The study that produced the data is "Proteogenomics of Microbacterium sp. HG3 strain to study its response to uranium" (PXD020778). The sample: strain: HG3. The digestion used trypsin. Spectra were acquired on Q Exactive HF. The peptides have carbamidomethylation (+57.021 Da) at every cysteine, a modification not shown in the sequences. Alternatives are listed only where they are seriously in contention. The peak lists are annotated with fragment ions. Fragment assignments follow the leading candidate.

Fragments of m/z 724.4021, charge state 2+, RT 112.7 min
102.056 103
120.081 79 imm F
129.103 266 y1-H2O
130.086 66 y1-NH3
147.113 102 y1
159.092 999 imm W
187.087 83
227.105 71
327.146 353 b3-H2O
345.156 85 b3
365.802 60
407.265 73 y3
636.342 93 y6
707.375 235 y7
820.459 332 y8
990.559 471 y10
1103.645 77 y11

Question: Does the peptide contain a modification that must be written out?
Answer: No, none.

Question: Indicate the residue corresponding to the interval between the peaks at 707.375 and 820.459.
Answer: The difference is 113.084, which corresponds to leucine or isoleucine (L/I), residue mass 113.084.

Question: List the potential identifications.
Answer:
  ASWLGILAGGDFIK (0.99)